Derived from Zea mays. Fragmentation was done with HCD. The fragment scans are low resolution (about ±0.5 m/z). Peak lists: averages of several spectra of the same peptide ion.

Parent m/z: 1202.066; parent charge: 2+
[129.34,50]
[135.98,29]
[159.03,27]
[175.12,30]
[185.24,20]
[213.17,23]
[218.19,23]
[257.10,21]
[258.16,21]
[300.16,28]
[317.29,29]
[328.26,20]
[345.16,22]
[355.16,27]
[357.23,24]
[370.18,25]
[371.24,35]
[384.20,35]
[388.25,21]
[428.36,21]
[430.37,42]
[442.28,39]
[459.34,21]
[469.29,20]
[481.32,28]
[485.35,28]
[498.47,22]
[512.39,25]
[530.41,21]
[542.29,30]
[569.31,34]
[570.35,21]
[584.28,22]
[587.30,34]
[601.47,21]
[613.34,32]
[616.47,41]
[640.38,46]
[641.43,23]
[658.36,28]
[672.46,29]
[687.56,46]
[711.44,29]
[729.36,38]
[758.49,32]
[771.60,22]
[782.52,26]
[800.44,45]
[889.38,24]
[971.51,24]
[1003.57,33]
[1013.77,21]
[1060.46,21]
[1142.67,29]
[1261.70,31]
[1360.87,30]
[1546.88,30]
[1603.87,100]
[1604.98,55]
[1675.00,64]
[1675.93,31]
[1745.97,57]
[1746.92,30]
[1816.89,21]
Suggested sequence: GAQGSDAAAAGGEVEENMAAWLVAK (prob. 99%)
Mods: none; Formula: C101H159N29O37S; Bonds covered: 15 of 24; Order not fixed by the main ion series: G1-Q3, G4-A7, G12-E13, N17-M18, A24-K25
Assigned peaks:
[129.34,50] = n/a
[135.98,29] = n/a
[159.03,27] = Imm-W
[175.12,30] = n/a
[185.24,20] = n/a
[213.17,23] = n/a
[218.19,23] = y2
[257.10,21] = b3
[258.16,21] = n/a
[300.16,28] = n/a
[317.29,29] = y3
[328.26,20] = n/a
[345.16,22] = n/a
[355.16,27] = n/a
[357.23,24] = n/a
[370.18,25] = n/a
[371.24,35] = n/a
[384.20,35] = b5-NH3
[388.25,21] = n/a
[428.36,21] = n/a
[430.37,42] = y4
[442.28,39] = n/a
[459.34,21] = n/a
[469.29,20] = n/a
[481.32,28] = n/a
[485.35,28] = n/a
[498.47,22] = n/a
[512.39,25] = n/a
[530.41,21] = n/a
[542.29,30] = n/a
[569.31,34] = b7-H2O
[570.35,21] = n/a
[584.28,22] = n/a
[587.30,34] = b7
[601.47,21] = n/a
[613.34,32] = n/a
[616.47,41] = y5
[640.38,46] = b8-H2O
[641.43,23] = n/a
[658.36,28] = b8
[672.46,29] = n/a
[687.56,46] = y6
[711.44,29] = b9-H2O
[729.36,38] = b9
[758.49,32] = y7
[771.60,22] = n/a
[782.52,26] = b10-H2O
[800.44,45] = b10
[889.38,24] = n/a
[971.51,24] = n/a
[1003.57,33] = y9
[1013.77,21] = n/a
[1060.46,21] = n/a
[1142.67,29] = b14
[1261.70,31] = y11
[1360.87,30] = y12
[1546.88,30] = y14
[1603.87,100] = y15
[1604.98,55] = y15 iso1
[1675.00,64] = y16
[1675.93,31] = y16 iso1
[1745.97,57] = y17
[1746.92,30] = y17 iso1
[1816.89,21] = y18